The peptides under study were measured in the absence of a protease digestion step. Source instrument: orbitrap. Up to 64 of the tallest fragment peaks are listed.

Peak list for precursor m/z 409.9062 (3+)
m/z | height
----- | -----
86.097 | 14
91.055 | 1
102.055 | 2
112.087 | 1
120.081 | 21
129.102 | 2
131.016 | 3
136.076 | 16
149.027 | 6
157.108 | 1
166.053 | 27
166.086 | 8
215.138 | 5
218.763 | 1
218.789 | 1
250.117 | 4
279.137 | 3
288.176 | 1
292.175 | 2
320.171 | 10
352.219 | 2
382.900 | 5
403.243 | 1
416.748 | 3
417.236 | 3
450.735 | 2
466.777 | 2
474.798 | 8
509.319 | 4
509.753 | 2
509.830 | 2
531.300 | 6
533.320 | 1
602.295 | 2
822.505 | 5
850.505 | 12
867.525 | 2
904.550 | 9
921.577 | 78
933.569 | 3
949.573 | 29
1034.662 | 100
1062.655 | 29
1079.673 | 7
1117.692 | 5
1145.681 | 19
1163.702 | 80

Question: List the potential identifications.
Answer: RYVRKFVLM[Oxidation]
Conf.: almost certain

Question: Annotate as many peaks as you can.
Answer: 166.053 y1, 279.137 y2, 320.171 b2, 288.176 b4²⁺, 352.219 b5²⁺, 850.505 b6, 949.573 b7, 1062.655 b8, 102.055 y1-CH4SO, 215.138 y2-CH4SO, 416.748 b6-H2O²⁺, 466.777 b7-NH3²⁺, 292.175 a2, 822.505 a6, 921.577 a7, 1034.662 a8, 86.097 imm(L/I), 112.087 imm(R-NH3), 120.081 imm(F), 136.076 imm(Y)

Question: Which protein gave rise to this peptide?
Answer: Charged multivesicular body protein 2a (CHMP2A, O43633), residues 71 to 79.

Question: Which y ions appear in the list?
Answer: y1 and y2.

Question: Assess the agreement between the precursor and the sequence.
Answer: The m/z should be 409.9059 in theory, so the error is +0.8 ppm.